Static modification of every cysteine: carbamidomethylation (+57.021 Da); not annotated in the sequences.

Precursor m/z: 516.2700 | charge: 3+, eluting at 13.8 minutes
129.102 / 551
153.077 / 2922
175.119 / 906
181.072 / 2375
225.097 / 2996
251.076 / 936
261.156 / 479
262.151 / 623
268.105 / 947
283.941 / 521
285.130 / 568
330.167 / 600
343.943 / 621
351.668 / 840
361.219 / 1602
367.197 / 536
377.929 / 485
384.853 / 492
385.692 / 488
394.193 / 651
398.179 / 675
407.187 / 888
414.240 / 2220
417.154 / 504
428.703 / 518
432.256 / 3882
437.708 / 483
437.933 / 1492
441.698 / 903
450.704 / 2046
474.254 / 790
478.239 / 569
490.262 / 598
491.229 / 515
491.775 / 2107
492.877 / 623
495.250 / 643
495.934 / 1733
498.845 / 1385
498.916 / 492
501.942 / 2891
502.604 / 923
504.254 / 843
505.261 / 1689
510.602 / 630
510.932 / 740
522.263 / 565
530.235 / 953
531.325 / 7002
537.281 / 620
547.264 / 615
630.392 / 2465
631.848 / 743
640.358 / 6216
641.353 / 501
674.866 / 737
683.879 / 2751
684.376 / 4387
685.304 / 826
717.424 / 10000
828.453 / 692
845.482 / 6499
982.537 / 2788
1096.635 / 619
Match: (carb)-HSPSIHQSVVAVSR
How sure: 90%
Molecular formula: C65H107N23O21 | Precursor mass error: -8.4 ppm | Explained intensity: 65% | From protein: Glycogen debranching enzyme (AGL, P35573) | Residues: 735-748 | Species: Homo sapiens | Precursor neutral mass: 1545.788 Da
Peak annotations: 175.119 [y1 +R], 262.151 [y2 +S], 361.219 [y3 +V], 432.256 [y4 +A], 531.325 [y5 +V], 630.392 [y6 +V], 717.424 [y7 +S], 845.482 [y8 +Q], 982.537 [y9 +H], 491.775 [y9 2+], 640.358 [y12 2+ +PSI], 683.879 [y13 2+ +S], 181.072 [b1 +(carb)-H], 268.105 [b2 +S], 351.668 [b6 2+], 828.453 [y8-NH3], 631.848 [y12-NH3 2+], 674.866 [y13-H2O 2+], 547.264 [b5-H2O], 407.187 [b7-NH3 2+], 450.704 [b8-NH3 2+], 153.077 [a1], 510.602 [parent-NH3 3+], 510.932 [parent-NH3 3+ isotope], 684.376 [y13 2+ isotope]

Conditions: The sample was obtained from Homo sapiens. The sample: run type: fraction series; strain: HEK293; material: cells; fraction: 18. The digest was prepared with trypsin. The fragmentation method was HCD.